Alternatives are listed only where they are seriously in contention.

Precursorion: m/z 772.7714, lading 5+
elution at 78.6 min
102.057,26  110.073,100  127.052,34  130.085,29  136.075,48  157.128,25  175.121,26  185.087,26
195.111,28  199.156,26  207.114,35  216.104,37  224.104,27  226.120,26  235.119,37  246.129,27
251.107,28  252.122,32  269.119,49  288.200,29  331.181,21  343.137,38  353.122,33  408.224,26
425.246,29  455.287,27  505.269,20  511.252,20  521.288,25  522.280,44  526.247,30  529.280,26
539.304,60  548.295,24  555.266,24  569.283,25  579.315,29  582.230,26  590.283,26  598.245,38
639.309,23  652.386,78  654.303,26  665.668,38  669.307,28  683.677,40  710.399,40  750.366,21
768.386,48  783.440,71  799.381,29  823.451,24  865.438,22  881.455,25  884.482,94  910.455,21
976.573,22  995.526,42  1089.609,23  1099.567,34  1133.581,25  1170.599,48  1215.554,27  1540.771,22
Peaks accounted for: imm. H at 110.073 | y7 at 884.482 | y5 at 652.386 | y6 at 783.440 | y4 at 539.304 | imm. Y at 136.075 | y10 at 1170.599 | y4-17 at 522.280 | y8-17 at 995.526 | b12-18^2 at 598.245 | y9 at 1099.567 | y2 at 288.200 | b26-18^2 at 1215.554 | int. AGP at 226.120 | y1 at 175.121 | y14 at 1540.771
Proposed sequence: GNNEDSAYAGPHLLALADGMGGHAAGEIASQTMINHLR
Confidence: 60%

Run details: Source organism: Corynebacterium glutamicum ATCC 13032. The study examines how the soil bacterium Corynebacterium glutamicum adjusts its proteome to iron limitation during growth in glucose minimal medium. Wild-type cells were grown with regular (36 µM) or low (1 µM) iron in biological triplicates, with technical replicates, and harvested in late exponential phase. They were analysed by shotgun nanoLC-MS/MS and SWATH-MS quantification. Experimental condition: strain: ATCC 13032; genotype: wild type; material: cells; medium: glucose minimal medium; time: late exponential phase; treatment: regular iron; dose: 36 µM iron. Protease used: trypsin. Spectra from TripleTOF 6600.